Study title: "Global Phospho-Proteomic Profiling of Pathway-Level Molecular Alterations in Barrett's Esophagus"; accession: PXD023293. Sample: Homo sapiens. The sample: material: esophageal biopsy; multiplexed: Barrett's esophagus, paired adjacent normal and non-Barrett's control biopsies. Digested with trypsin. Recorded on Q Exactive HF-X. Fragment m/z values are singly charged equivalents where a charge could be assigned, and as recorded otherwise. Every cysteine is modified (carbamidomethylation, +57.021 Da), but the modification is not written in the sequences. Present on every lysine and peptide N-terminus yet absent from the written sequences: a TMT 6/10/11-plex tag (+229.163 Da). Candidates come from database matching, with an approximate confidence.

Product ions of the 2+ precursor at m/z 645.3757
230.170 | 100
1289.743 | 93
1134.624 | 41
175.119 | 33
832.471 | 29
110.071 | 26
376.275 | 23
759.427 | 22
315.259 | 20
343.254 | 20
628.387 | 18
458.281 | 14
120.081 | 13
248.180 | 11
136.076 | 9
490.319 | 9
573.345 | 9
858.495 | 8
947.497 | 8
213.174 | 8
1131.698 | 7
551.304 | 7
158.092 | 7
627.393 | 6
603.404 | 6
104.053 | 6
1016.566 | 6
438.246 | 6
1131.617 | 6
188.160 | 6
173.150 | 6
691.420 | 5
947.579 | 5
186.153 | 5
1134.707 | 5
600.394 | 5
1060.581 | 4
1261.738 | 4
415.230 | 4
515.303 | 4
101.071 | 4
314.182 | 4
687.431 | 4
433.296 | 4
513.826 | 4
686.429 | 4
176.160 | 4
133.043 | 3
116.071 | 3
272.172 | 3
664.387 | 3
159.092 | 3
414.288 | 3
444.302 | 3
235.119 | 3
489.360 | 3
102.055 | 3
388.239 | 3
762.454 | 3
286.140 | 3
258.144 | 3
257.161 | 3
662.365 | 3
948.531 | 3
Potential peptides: {"LDGLMVTGVR": "99%"}
Chemical formula: C53[13C]4H101N14[15N]O16S
Monoisotopic mass: 1288.7376 Da
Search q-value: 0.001
Protein's organism: Homo sapiens
Measured neutral mass: 1288.737 Da
Order not fixed by the main ion series: T7-G8
Ions assigned: whole tag (230.170), prec (1289.743), y(1) (175.119), y(8) (832.471), b(5) (759.427), a(1) (315.259), b(1) (343.254), b(4) (628.387), b(2) (458.281), b(6) (858.495), y(9) (947.497), y(1)-NH3 (158.092), imm M (104.053), b(8) (1016.566), a(4) (600.394), y(4)-NH3 (415.230), b(3) (515.303), y(3)-NH3 (314.182), internal DGL (286.140), internal VTG (258.144), y(2)-NH3 (257.161), y(6) (662.365)